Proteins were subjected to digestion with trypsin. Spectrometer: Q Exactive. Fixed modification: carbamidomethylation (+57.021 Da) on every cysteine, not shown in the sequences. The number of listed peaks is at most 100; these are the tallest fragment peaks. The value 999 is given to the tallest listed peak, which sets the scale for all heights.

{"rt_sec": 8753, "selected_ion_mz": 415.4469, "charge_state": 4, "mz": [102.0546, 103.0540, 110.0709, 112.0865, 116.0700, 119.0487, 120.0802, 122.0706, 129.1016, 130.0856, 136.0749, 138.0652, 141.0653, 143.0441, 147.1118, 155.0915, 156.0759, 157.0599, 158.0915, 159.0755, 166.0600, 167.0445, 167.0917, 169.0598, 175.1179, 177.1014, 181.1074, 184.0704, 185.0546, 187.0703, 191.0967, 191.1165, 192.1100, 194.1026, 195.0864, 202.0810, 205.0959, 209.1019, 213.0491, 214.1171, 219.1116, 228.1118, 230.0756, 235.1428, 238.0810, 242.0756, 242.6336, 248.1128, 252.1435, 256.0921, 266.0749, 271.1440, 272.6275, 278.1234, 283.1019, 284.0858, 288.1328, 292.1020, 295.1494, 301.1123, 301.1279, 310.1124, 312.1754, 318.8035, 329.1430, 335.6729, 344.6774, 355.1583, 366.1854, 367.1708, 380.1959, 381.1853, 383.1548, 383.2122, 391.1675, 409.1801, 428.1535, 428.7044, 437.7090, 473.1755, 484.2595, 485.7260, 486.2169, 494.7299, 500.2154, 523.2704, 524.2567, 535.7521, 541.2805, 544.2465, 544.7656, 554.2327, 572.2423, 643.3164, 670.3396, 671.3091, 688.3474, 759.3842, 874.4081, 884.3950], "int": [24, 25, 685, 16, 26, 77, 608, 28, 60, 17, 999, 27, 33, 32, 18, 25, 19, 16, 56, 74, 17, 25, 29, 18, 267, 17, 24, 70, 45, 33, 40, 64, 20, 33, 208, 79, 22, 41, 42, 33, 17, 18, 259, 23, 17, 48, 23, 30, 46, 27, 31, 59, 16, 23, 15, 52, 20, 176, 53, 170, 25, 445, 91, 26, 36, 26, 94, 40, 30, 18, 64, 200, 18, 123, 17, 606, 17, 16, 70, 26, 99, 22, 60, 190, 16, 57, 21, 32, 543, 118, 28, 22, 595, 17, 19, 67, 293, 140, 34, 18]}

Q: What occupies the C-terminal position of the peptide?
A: That is arginine (R).

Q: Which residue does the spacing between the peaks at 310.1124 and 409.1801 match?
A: The peaks are 99.0677 apart, matching valine (V) with residue mass 99.0684.

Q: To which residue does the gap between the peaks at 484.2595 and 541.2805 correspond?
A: The separation is 57.0210, consistent with glycine (G) at residue mass 57.0215.

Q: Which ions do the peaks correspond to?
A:
m/z 175.12: y1
m/z 312.18: y2
m/z 383.21: y3
m/z 192.11: y3++
m/z 484.26: y4
m/z 242.63: y4++
m/z 541.28: y5
m/z 271.14: y5++
m/z 688.35: y6
m/z 344.68: y6++
m/z 759.38: y7
m/z 380.20: y7++
m/z 874.41: y8
m/z 437.71: y8++
m/z 494.73: y9++
m/z 195.09: b2
m/z 310.11: b3
m/z 409.18: b4
m/z 205.10: b4++
m/z 572.24: b5
m/z 671.31: b6
m/z 158.09: y1-NH3
m/z 295.15: y2-NH3
m/z 366.19: y3-NH3
m/z 523.27: y5-H2O
m/z 524.26: y5-NH3
m/z 670.34: y6-H2O
m/z 335.67: y6-H2O++
m/z 428.70: y8-H2O++
m/z 485.73: y9-H2O++
m/z 535.75: y10-NH3++
m/z 292.10: b3-H2O
m/z 391.17: b4-H2O
m/z 554.23: b5-H2O
m/z 167.09: a2
m/z 381.19: a4
m/z 544.25: a5
m/z 643.32: a6
m/z 141.07: GT-H2O internal
m/z 159.08: GT internal
m/z 181.11: AH-CO internal
m/z 187.07: DA internal
m/z 191.12: AF-CO internal
m/z 202.08: ND-CO internal
m/z 209.10: AH internal
m/z 214.12: VN internal
m/z 219.11: AF internal
m/z 230.08: ND internal
m/z 301.11: NDA internal
m/z 329.14: VND internal
m/z 367.17: GTAH internal
m/z 110.07: Imm-H
m/z 112.09: Imm-R-NH3
m/z 120.08: Imm-F
m/z 136.07: Imm-Y

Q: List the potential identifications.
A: HGDVYVNDAFGTAHR (confidence 99%)

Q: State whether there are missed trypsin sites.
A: The peptide contains none.

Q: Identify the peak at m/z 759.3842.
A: The peak at m/z 759.3842 is assigned to y7, which represents the last 7 residues (AFGTAHR), charge 1+.

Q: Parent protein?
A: Phosphoglycerate kinase (bma-pgk-1, A0A0H5S3P5), residues 155 to 169.

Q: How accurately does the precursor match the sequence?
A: The m/z should be 415.4472 in theory, so the error is -0.7 ppm.